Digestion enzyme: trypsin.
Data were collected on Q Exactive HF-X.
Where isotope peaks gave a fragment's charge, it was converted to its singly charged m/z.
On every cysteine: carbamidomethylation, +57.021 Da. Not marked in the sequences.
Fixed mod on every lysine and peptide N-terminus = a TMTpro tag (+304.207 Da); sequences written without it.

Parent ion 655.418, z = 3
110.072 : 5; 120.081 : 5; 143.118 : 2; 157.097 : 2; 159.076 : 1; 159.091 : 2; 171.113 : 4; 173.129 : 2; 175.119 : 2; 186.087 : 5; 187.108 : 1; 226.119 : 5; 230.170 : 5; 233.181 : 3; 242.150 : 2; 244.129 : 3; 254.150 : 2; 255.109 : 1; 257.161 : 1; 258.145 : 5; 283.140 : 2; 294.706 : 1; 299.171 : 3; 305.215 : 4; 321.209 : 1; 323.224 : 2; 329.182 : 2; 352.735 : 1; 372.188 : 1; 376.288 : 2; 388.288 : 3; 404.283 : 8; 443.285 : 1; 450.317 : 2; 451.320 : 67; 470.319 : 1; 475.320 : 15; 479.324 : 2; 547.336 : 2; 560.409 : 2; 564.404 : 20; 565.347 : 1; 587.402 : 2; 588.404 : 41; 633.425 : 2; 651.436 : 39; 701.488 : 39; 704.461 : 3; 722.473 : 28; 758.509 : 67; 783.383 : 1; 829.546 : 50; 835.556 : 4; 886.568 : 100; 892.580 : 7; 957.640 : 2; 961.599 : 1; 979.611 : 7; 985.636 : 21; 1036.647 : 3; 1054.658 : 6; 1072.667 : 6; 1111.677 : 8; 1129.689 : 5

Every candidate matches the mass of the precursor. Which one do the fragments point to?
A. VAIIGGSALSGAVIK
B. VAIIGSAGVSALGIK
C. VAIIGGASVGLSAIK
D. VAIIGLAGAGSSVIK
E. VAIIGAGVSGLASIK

Answer: E

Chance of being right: 99%
Interpreted peaks:
  451.32 y1+
  564.40 y2+
  651.44 y3+
  722.47 y4+
  835.56 y5+
  892.58 y6+
  979.61 y7+
  404.28 b1+
  475.32 b2+
  588.40 b3+
  701.49 b4+
  758.51 b5+
  829.55 b6+
  886.57 b7+
  985.64 b8+
  1072.67 b9+
  1129.69 b10+
  633.43 y3-H2O+
  704.46 y4-H2O+
  352.74 y4-H2O++
  961.60 y7-H2O+
  1054.66 b9-H2O+
  1111.68 b10-H2O+
  376.29 a1+
  560.41 a3+
  957.64 a8+
  143.12 internal-IG-CO
  157.10 internal-GV
  159.08 internal-AS
  171.11 internal-IG
  186.09 internal-GAG
  187.11 internal-VS
  226.12 internal-GVS-H2O
  242.15 internal-IGA
  244.13 internal-GVS
  258.15 internal-SGL
  299.17 internal-IGAG
  329.18 internal-SGLA
  305.22 intact tag